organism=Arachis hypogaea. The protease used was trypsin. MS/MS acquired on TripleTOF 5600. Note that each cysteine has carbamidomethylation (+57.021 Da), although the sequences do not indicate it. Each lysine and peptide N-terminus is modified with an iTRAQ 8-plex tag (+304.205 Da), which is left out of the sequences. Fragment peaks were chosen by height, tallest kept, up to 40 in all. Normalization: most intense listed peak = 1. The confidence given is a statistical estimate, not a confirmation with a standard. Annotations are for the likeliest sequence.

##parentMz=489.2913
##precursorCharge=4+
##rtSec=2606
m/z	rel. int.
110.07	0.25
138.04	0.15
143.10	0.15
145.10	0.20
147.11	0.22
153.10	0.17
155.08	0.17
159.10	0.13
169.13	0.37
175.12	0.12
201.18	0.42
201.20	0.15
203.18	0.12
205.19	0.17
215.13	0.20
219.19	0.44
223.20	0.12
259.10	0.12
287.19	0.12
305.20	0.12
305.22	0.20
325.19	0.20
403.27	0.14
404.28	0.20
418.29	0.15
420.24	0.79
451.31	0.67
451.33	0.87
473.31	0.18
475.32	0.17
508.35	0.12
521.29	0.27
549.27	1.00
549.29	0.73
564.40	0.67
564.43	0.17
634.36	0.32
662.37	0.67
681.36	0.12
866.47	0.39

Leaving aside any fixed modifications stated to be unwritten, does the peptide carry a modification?
No, none to report.

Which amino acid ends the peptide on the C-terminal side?
Lysine [K].

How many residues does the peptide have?
Number of residues: 12.

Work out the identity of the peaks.
mz,ion
549.27,b2
451.33,y1
420.24,b1
564.40,y2
662.37,b3
866.47,b5
634.36,a3
521.29,a2
325.19,int(PVQ)
155.08,int(GP)

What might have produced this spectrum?
DEIFGPVQSILK, probability 0.99

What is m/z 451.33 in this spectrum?
Ion: y1. m/z: 451.33. Corresponds to the last residue (K), charge 1+.